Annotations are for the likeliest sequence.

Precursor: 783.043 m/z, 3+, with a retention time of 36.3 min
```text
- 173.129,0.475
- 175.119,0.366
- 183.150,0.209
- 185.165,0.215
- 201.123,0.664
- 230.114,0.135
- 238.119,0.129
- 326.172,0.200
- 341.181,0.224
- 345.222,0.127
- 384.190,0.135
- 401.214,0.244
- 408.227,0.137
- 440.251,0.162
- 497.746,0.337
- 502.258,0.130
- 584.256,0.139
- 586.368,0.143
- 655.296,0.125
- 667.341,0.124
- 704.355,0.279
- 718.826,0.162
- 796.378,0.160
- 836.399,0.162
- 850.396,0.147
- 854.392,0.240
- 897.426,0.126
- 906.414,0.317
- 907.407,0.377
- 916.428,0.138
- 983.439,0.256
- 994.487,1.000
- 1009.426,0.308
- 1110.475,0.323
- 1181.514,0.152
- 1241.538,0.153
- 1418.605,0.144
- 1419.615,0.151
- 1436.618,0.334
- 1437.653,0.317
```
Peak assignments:
| m/z | ion |
|---|---|
| 175.119 | y1 +R |
| 401.214 | y3 +PE |
| 502.258 | y4 +T |
| 704.355 | y6 +TT |
| 906.414 | y8 +SD |
| 1009.426 | y9 +C |
| 1110.475 | y10 +T |
| 1181.514 | y11 +A |
| 1436.618 | y14 +PGT |
| 718.826 | y14++ |
| 201.123 | b2 +TV |
| 384.190 | y3-NH3 |
| 1418.605 | y14-H2O |
| 1419.615 | y14-NH3 |
| 440.251 | b5-H2O |
| 173.129 | a2 |
| 230.114 | int. GTA |
| 326.172 | int. PID |
Call: TVVSAPIDGAPGTATCSDTTTPER (0.90)
Modifications: none
Backbone bonds with an ion: 10 of 23
Neutral mass: 2346.107 Da
Residues whose order the peaks leave open: T1-V2, V3-A10, P11-T13, S17-D18, P22-E23

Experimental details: The enzyme used for digestion was trypsin. The spectra were recorded with HCD fragmentation.